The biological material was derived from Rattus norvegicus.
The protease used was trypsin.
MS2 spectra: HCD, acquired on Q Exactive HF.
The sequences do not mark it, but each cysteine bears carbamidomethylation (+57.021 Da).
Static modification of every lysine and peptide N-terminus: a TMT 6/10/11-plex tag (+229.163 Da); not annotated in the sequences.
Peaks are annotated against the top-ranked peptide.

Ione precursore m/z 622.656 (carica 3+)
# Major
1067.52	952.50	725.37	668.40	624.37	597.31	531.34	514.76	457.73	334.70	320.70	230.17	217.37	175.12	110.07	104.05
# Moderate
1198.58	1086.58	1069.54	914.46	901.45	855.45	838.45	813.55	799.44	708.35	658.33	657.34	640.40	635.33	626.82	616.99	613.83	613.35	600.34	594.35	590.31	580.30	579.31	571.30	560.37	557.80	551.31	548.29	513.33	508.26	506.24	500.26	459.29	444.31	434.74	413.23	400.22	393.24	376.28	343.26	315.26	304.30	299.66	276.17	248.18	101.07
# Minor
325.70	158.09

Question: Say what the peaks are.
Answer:
- 101.07: immonium Q
- 104.05: immonium M
- 110.07: immonium H
- 158.09: y1-NH3
- 175.12: y1
- 230.17: intact tag
- 276.17: y2
- 315.26: a1
- 325.70: b4-H2O^2
- 334.70: b4^2
- 343.26: b1
- 400.22: b5^2
- 413.23: y3
- 444.31: b2
- 457.73: b6^2
- 500.26: y4
- 506.24: b7-NH3^2
- 513.33: b3-H2O
- 514.76: b7^2
- 531.34: b3
- 571.30: b8^2
- 579.31: y5-H2O
- 597.31: y5
- 616.99: p-NH3^3
- 626.82: b9-NH3^2
- 635.33: b9^2
- 640.40: a4
- 668.40: b4
- 708.35: y6-NH3
- 725.37: y6
- 799.44: b5
- 838.45: y7
- 914.46: b6
- 952.50: y8
- 1067.52: y9
- 1198.58: y10

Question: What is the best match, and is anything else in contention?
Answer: LTSHMN(+0.98)NLQPSHTR
Reliability: almost certain, 99%

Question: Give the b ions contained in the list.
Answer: b1, b2, b3, b4, b5, b6, b7, b8 and b9.

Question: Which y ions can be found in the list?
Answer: y1, y2, y3, y4, y5, y6, y7, y8, y9 and y10.

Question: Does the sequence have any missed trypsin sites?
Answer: No.